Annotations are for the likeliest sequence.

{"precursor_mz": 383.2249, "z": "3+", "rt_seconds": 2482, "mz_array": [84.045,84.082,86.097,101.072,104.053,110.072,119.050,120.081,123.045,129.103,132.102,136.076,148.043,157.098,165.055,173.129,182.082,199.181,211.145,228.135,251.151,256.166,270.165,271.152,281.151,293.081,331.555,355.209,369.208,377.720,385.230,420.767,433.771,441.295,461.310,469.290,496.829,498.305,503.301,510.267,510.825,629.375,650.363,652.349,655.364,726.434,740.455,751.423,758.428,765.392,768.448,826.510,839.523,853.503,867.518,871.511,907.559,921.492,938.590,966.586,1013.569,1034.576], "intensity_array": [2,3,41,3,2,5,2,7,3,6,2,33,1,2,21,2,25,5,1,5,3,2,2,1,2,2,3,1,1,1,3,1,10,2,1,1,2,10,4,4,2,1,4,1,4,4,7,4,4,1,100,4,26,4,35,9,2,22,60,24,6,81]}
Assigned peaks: 182.08 (y(1) +Y) | 281.15 (y(2) +V) | 650.36 (y(5) +NRV) | 765.39 (y(6) +D) | 921.49 (y(7) +R) | 1034.58 (y(8) +I) | 498.31 (b(4)) | 768.45 (b(6) +NR) | 867.52 (b(7) +V) | 966.59 (b(8) +V) | 751.42 (b(6)-NH3) | 199.18 (a(2)) | 740.46 (a(6)) | 839.52 (a(7)) | 938.59 (a(8)) | 271.15 (internal NR) | 469.29 (internal NRVV) | 86.10 (immonium L/I) | 136.08 (immonium Y)
Peptide: LIRDNRVVY (confident, 99%)
Modifications: none; Formula: C51H86N16O14; Mass error: +1.7 ppm; Cleavages seen: 7 of 8; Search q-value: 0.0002; Protein: T-complex protein 1 subunit epsilon (CCT5, P48643); Protein positions: 412-420; Taxon: Homo sapiens; Stretches of unproven order: N5-R6

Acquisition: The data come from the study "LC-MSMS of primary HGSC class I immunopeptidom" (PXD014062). In terms of species, the sample is from Homo sapiens. Recorded for this sample: material: ovarian tumor tissue; clinical group: high-grade serous ovarian carcinoma; extract: MHC class I immunoprecipitated peptides (W6/32). No protease was added before measurement. Data acquired on Q Exactive HF.